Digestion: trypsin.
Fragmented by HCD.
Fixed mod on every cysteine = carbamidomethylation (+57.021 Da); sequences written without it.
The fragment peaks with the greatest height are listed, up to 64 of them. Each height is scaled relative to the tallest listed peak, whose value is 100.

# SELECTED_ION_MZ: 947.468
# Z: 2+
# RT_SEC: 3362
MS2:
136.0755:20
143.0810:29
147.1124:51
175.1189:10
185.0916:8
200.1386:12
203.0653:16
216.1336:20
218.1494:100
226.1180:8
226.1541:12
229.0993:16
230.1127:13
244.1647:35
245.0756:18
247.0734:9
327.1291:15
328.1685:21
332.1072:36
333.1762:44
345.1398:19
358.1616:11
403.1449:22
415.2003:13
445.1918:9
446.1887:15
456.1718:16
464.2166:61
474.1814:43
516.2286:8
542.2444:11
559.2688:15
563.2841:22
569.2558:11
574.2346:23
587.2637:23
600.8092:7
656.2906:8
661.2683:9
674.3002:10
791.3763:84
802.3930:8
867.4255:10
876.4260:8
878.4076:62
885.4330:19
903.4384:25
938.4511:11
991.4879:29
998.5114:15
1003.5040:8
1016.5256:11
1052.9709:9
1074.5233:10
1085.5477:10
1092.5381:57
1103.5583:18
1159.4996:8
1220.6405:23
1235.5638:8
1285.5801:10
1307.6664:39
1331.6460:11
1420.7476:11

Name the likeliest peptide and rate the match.
AASDELSKTISPMVMDAK
Confidence: 0.99
Also possible: -

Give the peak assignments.
143.0810 b2+; 147.1124 y1+; 185.0916 int SP; 200.1386 y2-H2O+; 203.0653 int SD; 216.1336 int SK; 218.1494 y2+; 229.0993 int PM; 230.1127 b3+; 245.0756 int DE; 247.0734 int MD; 327.1291 b4-H2O+; 328.1685 int PMV; 332.1072 int SDE; 333.1762 y3+; 345.1398 b4+; 358.1616 int DEL; 403.1449 int ASDE; 415.2003 int SPMV; 445.1918 int SDEL; 446.1887 a5+; 456.1718 b5-H2O+; 464.2166 y4+; 474.1814 b5+; 559.2688 a6+; 563.2841 y5+; 569.2558 b6-H2O+; 574.2346 int PMVMD; 587.2637 b6+; 600.8092 b12++; 656.2906 b7-H2O+; 674.3002 b7+; 791.3763 y7+; 802.3930 b8+; 867.4255 y16-H2O++; 876.4260 y16++; 878.4076 y8+; 885.4330 b9-H2O+; 903.4384 b9+; 991.4879 y9+; 998.5114 b10-H2O+; 1016.5256 b10+; 1074.5233 y10-H2O+; 1085.5477 b11-H2O+; 1092.5381 y10+; 1103.5583 b11+; 1220.6405 y11+; 1307.6664 y12+; 1331.6460 b13+; 1420.7476 y13+